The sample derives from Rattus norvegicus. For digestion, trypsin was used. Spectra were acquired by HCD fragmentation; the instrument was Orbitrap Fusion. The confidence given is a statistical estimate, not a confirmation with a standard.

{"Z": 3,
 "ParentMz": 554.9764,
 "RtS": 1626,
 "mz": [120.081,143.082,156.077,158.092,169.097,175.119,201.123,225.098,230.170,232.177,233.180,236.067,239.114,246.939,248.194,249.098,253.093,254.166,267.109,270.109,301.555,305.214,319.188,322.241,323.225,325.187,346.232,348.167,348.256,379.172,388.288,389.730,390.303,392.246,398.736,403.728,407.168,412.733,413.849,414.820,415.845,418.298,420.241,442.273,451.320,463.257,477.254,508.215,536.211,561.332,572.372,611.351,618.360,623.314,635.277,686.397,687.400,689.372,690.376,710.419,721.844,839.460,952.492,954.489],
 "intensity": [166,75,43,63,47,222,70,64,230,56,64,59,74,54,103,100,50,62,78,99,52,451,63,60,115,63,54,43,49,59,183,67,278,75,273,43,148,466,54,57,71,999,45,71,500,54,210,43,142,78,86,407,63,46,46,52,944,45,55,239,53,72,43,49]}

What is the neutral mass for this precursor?
1661.907 Da. Working: subtract the proton mass 1.00728 from the m/z, then multiply by 3.

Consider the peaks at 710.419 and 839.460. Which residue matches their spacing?
The residue mass of glutamate (E) is 129.043, which matches the gap of 129.041.

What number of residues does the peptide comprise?
It has 9 residues.

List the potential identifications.
* (tmtpro)-LPGDHEVC(cam)K(tmtpro) (high, 99%)

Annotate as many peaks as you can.
225.10  internal DH-CO
239.11  internal HE-CO
249.10  internal HE-H2O
253.09  internal DH
267.11  internal HE
270.11  internal PGD
305.21  whole tag
390.30  a_1
403.73  b_5-H2O(2+)
407.17  internal PGDH
412.73  b_5(2+)
418.30  b_1
451.32  y_1
477.25  b_6(2+)
536.21  internal PGDHE
572.37  b_3
611.35  y_2
623.31  y_8(2+)
635.28  internal PGDHEV
687.40  b_4
710.42  y_3
839.46  y_4

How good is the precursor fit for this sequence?
The calculated m/z comes out at 554.9758, for an error of +1.1 ppm.

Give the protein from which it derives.
Inositol polyphosphate-5-phosphatase F (Inpp5f, A0A8I5ZLP4), residues 87 to 95; the same sequence is also encoded elsewhere (other genes: 1).

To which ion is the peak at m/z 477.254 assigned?
The signal at m/z 477.254 is annotated b_6(2+): the first 6 residues (LPGDHE), charge 2+.

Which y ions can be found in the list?
y1, y2, y3, y4 and y8.